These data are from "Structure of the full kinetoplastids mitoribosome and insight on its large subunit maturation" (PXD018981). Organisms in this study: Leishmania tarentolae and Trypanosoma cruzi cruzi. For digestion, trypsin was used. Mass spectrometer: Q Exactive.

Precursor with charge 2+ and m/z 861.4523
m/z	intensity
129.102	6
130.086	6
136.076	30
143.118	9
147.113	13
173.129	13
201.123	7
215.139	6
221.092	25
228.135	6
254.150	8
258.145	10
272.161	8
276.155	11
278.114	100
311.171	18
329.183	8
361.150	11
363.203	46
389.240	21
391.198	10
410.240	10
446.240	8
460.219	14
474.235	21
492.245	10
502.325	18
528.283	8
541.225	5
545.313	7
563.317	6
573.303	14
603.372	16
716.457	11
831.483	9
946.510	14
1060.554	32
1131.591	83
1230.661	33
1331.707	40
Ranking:
* YGGLTVANDDLTLLEK, 99%
Formula: C76H124N18O27
Theoretical neutral mass: 1720.8883 Da
Intensity explained: 87%
Bond coverage: 14 of 15
Residues the ladder does not order: Y1-G2
Assignments: y1 = 147.11, y2 = 276.16, y3 = 389.24, y4 = 502.33, y5 = 603.37, y6 = 716.46, y7 = 831.48, y8 = 946.51, y9 = 1060.55, y10 = 1131.59, y11 = 1230.66, y12 = 1331.71, b2 = 221.09, b3 = 278.11, b4 = 391.20, b5 = 492.25, y1-H2O = 129.10, y1-NH3 = 130.09, y2-H2O = 258.15, b5-H2O = 474.24, b6-H2O = 573.30, a4 = 363.20, internal TV-CO = 173.13, internal TV = 201.12, internal LT = 215.14, internal GGL = 228.14, internal GLT-H2O = 254.15, internal GLT = 272.16, internal GGLT = 329.18, immonium Y = 136.08